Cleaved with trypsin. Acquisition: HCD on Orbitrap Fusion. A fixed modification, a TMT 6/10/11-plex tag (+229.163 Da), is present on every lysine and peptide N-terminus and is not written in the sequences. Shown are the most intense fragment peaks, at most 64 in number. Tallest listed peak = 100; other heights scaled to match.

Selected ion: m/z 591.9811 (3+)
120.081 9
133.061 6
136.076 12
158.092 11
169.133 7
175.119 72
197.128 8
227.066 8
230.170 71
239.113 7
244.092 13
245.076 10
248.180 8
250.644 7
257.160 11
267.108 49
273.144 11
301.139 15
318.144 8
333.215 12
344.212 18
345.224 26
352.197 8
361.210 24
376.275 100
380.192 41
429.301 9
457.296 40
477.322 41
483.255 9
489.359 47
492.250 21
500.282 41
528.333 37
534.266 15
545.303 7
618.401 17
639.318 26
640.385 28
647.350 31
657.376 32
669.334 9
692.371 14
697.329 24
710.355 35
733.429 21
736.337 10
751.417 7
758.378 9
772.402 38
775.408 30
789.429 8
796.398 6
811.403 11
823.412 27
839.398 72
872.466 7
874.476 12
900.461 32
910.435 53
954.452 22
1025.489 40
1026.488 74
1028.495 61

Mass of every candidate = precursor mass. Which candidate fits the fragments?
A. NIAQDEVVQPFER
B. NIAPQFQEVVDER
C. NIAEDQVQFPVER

Final answer: C, NIAEDQVQFPVER. b and y ions matched to peaks: 7 for A, 4 for B and 12 for C.

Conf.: 0.99
Peak labels: [(120.081, "F immonium"), (158.092, "y1-NH3"), (175.119, "y1"), (230.170, "tag ion"), (250.644, "y4++"), (344.212, "b1"), (429.301, "a2"), (457.296, "b2"), (483.255, "y4-NH3"), (500.282, "y4"), (528.333, "b3"), (647.350, "y5"), (657.376, "b4"), (758.378, "y6-NH3"), (772.402, "b5"), (775.408, "y6"), (872.466, "a6"), (874.476, "y7"), (900.461, "b6")]